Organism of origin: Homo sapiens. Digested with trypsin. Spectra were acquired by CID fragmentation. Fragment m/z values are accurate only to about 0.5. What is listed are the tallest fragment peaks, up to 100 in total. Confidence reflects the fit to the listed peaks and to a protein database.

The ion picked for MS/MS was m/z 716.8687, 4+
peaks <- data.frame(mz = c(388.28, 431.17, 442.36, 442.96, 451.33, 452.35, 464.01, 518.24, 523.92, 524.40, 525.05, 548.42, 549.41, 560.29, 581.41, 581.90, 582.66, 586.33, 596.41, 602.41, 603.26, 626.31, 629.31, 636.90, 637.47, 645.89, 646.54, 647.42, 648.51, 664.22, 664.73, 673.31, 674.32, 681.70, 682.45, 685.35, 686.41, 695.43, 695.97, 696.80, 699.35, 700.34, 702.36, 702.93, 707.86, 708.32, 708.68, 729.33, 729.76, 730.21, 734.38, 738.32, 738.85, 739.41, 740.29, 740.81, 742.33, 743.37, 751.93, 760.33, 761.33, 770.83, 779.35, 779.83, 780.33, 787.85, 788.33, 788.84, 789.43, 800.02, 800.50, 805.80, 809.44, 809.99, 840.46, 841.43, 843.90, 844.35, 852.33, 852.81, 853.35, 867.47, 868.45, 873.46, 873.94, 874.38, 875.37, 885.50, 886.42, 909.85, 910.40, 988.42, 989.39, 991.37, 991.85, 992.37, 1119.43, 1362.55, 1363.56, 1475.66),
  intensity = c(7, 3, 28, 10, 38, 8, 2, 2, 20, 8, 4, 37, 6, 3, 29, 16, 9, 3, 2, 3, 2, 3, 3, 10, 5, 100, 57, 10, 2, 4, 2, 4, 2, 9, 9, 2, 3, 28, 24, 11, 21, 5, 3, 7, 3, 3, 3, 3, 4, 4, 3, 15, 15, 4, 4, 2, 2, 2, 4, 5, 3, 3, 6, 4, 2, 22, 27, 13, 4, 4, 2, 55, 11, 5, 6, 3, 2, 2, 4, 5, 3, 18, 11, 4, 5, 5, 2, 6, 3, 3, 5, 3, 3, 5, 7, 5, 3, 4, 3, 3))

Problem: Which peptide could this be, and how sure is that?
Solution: TSQNSELNNMQDLVEDYK(+304.21)K(+304.21), probability 0.99

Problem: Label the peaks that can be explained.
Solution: 451.33 y1, 442.36 y2(2+), 523.92 y3(2+), 581.41 y4(2+), 645.89 y5(2+), 695.43 y6(2+), 809.44 y8(2+), 873.46 y9(2+), 431.17 b4, 518.24 b5, 760.33 b7, 874.38 b8, 988.42 b9, 1119.43 b10, 1362.55 b12, 681.70 b12(2+), 1475.66 b13, 738.32 b13(2+), 788.33 b14(2+), 742.33 b7-H2O, 452.35 y1 13C, 761.33 b7 13C, 875.37 b8 13C, 1363.56 b12 13C

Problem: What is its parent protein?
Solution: Keratin, type II cytoskeletal 2 epidermal (KRT2, P35908), residues 248 to 266.

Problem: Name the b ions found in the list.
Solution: b4, b5, b7, b8, b9, b10, b12, b13 and b14.